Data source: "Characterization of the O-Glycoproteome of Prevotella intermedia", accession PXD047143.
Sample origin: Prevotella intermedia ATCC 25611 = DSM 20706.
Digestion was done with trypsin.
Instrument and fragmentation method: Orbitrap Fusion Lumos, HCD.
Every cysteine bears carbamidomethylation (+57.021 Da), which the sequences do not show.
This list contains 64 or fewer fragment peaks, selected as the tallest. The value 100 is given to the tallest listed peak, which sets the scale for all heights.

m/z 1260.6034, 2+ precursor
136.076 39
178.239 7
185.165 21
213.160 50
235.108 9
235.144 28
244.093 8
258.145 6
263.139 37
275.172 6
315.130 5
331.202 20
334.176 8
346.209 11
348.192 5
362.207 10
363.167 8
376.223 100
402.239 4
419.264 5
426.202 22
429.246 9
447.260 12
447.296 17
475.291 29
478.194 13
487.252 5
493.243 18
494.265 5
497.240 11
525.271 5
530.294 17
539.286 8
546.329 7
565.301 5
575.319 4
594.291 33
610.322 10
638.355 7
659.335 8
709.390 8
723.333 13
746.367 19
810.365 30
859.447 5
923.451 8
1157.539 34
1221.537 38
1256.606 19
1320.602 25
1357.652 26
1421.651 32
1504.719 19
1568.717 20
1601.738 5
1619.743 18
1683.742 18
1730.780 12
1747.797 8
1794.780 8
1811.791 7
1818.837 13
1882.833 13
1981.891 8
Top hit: LVYVYAQDFTVN(-17.03)GGSLSETM(+15.99)AQK (70%); alternatively other (30%)
Observed mass: 2519.192 Da
Peak assignments:
136.076 39 immonium Y
178.239 7 unknown
185.165 21 a2
213.160 50 b2
235.108 9 int(YA)
235.144 28 int(VY-CO)
244.093 8 int(QD)
258.145 6 y2-NH3
263.139 37 int(VY)
275.172 6 y2
315.130 5 int(AQD)
331.202 20 unknown
334.176 8 int(VYA)
346.209 11 y3
348.192 5 int(FTV)
362.207 10 int(VYV)
363.167 8 int(YAQ)
376.223 100 b3
402.239 4 unknown
419.264 5 unknown
426.202 22 int(YVY)
429.246 9 y4-CH4SO
447.260 12 unknown
447.296 17 a4
475.291 29 b4
478.194 13 int(YAQD)
487.252 5 unknown
493.243 18 y4
494.265 5 unknown
497.240 11 int(YVYA)
525.271 5 int(VYVY)
530.294 17 y5-CH4SO
539.286 8 unknown
546.329 7 unknown
565.301 5 unknown
575.319 4 unknown
594.291 33 y5
610.322 10 unknown
638.355 7 b5
659.335 8 y6-CH4SO
709.390 8 b6
723.333 13 y6
746.367 19 y7-CH4SO
810.365 30 y7
859.447 5 y8-CH4SO
923.451 8 y8
1157.539 34 y12-CH4SO
1221.537 38 y12
1256.606 19 y13-CH4SO
1320.602 25 y13
1357.652 26 y14-CH4SO
1421.651 32 y14
1504.719 19 y15-CH4SO
1568.717 20 y15
1601.738 5 unknown
1619.743 18 y16-CH4SO
1683.742 18 y16
1730.780 12 unknown
1747.797 8 unknown
1794.780 8 y17-NH3
1811.791 7 y17
1818.837 13 y18-CH4SO
1882.833 13 y18
1981.891 8 unknown